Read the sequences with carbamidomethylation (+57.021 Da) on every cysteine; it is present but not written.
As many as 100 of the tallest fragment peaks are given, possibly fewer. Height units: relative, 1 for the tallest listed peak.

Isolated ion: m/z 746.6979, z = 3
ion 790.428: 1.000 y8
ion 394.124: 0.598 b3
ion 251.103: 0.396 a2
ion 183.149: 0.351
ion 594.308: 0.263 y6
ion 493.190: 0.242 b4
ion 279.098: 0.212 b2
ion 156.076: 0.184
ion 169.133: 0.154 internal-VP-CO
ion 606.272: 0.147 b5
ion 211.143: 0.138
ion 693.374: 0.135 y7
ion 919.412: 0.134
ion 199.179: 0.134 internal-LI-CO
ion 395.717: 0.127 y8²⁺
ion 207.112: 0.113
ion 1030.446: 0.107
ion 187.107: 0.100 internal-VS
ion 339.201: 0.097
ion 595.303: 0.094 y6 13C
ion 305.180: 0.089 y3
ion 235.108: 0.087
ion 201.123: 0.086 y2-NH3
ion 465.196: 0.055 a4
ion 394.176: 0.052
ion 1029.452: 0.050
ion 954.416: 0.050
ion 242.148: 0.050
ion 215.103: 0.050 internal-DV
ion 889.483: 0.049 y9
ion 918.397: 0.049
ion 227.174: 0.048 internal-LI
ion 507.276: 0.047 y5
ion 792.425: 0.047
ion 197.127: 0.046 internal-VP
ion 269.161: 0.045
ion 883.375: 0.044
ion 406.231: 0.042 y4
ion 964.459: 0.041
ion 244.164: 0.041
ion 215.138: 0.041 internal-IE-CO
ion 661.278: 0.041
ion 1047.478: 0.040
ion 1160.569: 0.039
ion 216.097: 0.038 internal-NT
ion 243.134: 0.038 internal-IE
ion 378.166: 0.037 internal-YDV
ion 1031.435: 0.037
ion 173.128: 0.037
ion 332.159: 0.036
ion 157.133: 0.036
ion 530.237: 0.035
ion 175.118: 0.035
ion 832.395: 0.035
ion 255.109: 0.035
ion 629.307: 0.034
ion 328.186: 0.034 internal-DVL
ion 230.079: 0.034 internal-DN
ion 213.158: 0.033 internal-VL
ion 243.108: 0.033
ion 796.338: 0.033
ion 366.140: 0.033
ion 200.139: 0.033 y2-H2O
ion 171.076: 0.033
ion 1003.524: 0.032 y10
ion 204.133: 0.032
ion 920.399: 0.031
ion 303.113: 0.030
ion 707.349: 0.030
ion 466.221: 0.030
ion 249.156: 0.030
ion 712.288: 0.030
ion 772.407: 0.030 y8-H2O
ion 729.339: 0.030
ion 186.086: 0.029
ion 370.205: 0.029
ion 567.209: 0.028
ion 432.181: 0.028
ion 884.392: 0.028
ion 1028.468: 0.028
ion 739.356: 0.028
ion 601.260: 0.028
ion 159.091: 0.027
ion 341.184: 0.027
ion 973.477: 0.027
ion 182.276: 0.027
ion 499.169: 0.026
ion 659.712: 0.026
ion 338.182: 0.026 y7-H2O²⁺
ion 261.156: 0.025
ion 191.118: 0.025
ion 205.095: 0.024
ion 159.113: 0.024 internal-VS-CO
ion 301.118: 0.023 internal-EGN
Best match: DYDVLIEGNTDNVPVSTTSAK
Assignment confidence: near certain, 99%
Not ruled out: nothing close
Precursor error: +0.9 ppm | Backbone bonds with an ion: 12 of 20 | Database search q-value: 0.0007 | Observed mass: 2237.072 Da

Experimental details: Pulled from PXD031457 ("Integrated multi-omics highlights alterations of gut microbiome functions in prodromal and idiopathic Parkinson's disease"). Sample conditions: organism: human gut metagenome; material: feces. The protease here was trypsin. The mass spectrometer was Q Exactive HF.